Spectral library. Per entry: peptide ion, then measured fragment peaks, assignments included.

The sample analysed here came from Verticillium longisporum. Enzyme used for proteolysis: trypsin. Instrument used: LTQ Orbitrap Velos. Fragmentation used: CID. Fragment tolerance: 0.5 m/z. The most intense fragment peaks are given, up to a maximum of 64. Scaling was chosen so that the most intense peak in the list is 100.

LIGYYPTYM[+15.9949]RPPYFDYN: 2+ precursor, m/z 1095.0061
1) 1579.7 100 <y12+>
2) 1580.7 60 <y12+ isotope>
3) 1029.2 56 <b16++>
4) 872.1 33 <y13++>
5) 947.7 31 <b15++>
6) 790.6 27 <y12++ or b7-H2O+>
7) 1274.6 26 <b10+>
8) 981.8 26
9) 915.3 23 <y7+>
10) 982.5 20
11) 890.0 19 <b14++>
12) 1562.6 19 <y12-NH3+>
13) 610.3 17 <b5+>
14) 1218.6 16 <y9+>
15) 1077.7 15
16) 1742.8 14 <y13+>
17) 1071.6 14 <y8+>
18) 916.4 14 <y7+ isotope>
19) 1563.7 13 <y12-NH3+ isotope>
20) 1381.5 12 <y10+>
21) 972.9 11 <y15-H2O++>
22) 497.1 11
23) 973.8 11
24) 1063.8 10
25) 1072.6 10 <y8+ isotope>
26) 1062.9 10
27) 582.2 9 <a5+>
28) 971.4 9 <b8+>
29) 1076.5 9
30) 1743.9 9 <y13+ isotope>
31) 1020.1 9
32) 953.4 9 <b8-H2O+ or y14++>
33) 863.7 9
34) 898.2 9
35) 1631.7 8 <b13+>
36) 1054.6 8 <y8-NH3+>
37) 1275.6 7 <b10+ isotope>
38) 1578.9 7
39) 1778.8 7 <b14+>
40) 1382.5 7 <y10+ isotope>
41) 945.5 6
42) 890.8 6
43) 938.3 5
44) 1284.4 5
45) 1015.0 5
46) 944.8 5
47) 1561.5 5
48) 1632.7 5 <b13+ isotope>
49) 963.3 5
50) 887.9 4
51) 808.2 4 <b7+>
52) 1447.8 4
53) 1030.4 4
54) 1219.7 4 <y9+ isotope>
55) 724.6 4
56) 881.1 4
57) 954.1 4
58) 1013.2 4
59) 804.9 4
60) 1893.9 3 <b15+>
61) 1285.4 3
62) 1725.6 3
63) 1118.4 3 <b9+>
64) 1779.9 3 <b14+ isotope>
Certainty: confident

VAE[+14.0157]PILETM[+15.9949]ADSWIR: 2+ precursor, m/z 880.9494
1) 724.5 100 <y12++>
2) 863.5 92
3) 995.5 84 <y8+>
4) 1447.7 72 <y12+>
5) 1124.6 66 <y9+>
6) 862.3 51
7) 787.1 45
8) 1237.5 40 <y10+>
9) 676.4 39 <y5+>
10) 871.0 32
11) 766.2 30 <b7+>
12) 845.3 28
13) 1014.2 28
14) 715.4 28
15) 747.7 27
16) 844.3 27
17) 866.0 26
18) 795.9 25 <y13++>
19) 864.6 24
20) 1234.0 24
21) 561.4 23 <y4+>
22) 1473.5 22 <b13+>
23) 1336.7 22
24) 665.4 21
25) 818.2 20
26) 1455.4 19
27) 1085.6 18 <b10+>
28) 830.8 18
29) 804.5 18
30) 602.8 17
31) 836.5 17
32) 851.6 15
33) 670.5 15
34) 1287.6 15 <b12+>
35) 788.0 15
36) 653.2 15
37) 563.4 15
38) 799.8 14
39) 805.7 14
40) 1166.8 14
41) 868.8 13
42) 1162.0 13
43) 286.4 13
44) 958.4 13
45) 1162.6 13
46) 705.5 13
47) 982.9 13
48) 867.4 12 <b8+>
49) 548.3 12
50) 849.5 12 <b8-H2O+>
51) 529.6 12
52) 682.1 12
53) 758.8 11
54) 950.4 11
55) 952.2 11
56) 1132.5 11
57) 604.9 11
58) 827.5 11
59) 852.4 10
60) 353.7 10
61) 774.7 10
62) 767.1 10 <b7+ isotope>
63) 1262.6 10
64) 912.3 10
Certainty: probable

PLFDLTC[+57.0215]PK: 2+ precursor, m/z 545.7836
1) 880.5 100 <y7+>
2) 733.4 18 <y6+>
3) 618.5 18 <y5+>
4) 505.3 16 <y4+>
5) 703.6 14
6) 404.3 14 <y3+>
7) 211.2 13 <b2+>
8) 881.6 13 <y7+ isotope>
9) 183.2 12 <a2+>
10) 702.9 12
11) 536.6 11
12) 413.2 11
13) 473.4 10 <b4+>
14) 732.8 9
15) 535.9 8
16) 358.2 7
17) 586.4 7 <b5+>
18) 300.1 6
19) 528.2 6
20) 993.6 6 <y8+>
21) 244.2 6 <y2+>
22) 533.1 6
23) 527.3 6
24) 246.1 5
25) 734.5 4 <y6+ isotope>
26) 829.4 4 <b7-H2O+>
27) 710.0 4
28) 687.3 3 <b6+>
29) 847.5 3 <b7+>
30) 537.4 3
31) 533.9 3
32) 669.4 3 <b6-H2O+>
33) 767.8 3
34) 229.2 3
35) 704.4 3
36) 440.7 3 <y7++>
37) 517.5 3
38) 427.0 2
39) 507.8 2
40) 506.5 2 <y4+ isotope>
41) 474.4 2 <b4+ isotope>
42) 455.0 2
43) 558.3 2
44) 487.7 2
45) 496.8 2
46) 619.5 2 <y5+ isotope>
47) 688.3 2 <b6+ isotope>
48) 502.2 2
49) 827.6 2
50) 846.6 2
51) 375.4 2
52) 642.8 2
53) 201.0 2
54) 430.5 1
55) 472.6 1
56) 813.1 1
57) 583.6 1
58) 272.3 1
59) 994.9 1
60) 630.5 1
61) 511.3 1
62) 431.6 1
63) 715.6 1
64) 488.9 1
Certainty: confident

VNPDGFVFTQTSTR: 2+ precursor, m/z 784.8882
1) 678.3 100 <y12++>
2) 840.6 23 <y7+>
3) 939.6 16 <y8+>
4) 679.1 15
5) 693.4 14 <y6+>
6) 669.4 13 <y12-H2O++>
7) 691.1 11
8) 729.3 11 <b7+>
9) 776.0 11 <precursor-H2O++>
10) 766.7 10
11) 767.4 10
12) 630.4 7 <b6+>
13) 1143.5 6 <y10+>
14) 1355.5 6
15) 1284.6 6
16) 464.3 6 <y4+>
17) 712.2 6 <b7-NH3+>
18) 1185.4 5
19) 1086.7 5 <y9+>
20) 768.0 5
21) 592.3 5 <y5+>
22) 775.3 5
23) 613.3 4 <b6-NH3+>
24) 1105.4 4 <b10+>
25) 772.7 4
26) 972.5 4
27) 1239.4 3
28) 897.6 3
29) 1480.7 3
30) 531.2 3
31) 946.5 3
32) 735.4 3 <y13++>
33) 286.2 3
34) 1306.6 3
35) 600.4 3
36) 876.6 3 <b8+>
37) 762.7 3
38) 405.4 2
39) 726.7 2
40) 670.2 2
41) 940.6 2 <y8+ isotope>
42) 749.3 2
43) 672.4 2
44) 363.3 2 <y3+>
45) 1144.8 2
46) 717.7 2
47) 970.8 2
48) 959.6 2 <b9-H2O+>
49) 552.4 2
50) 753.8 2
51) 602.3 2 <a6+>
52) 907.6 2
53) 314.4 2
54) 1087.6 2
55) 622.7 2
56) 910.2 2
57) 1206.8 2
58) 730.4 2 <b7+ isotope>
59) 1276.5 2
60) 682.2 2
61) 736.1 2
62) 982.3 2
63) 1356.3 2
64) 671.5 2
Certainty: confident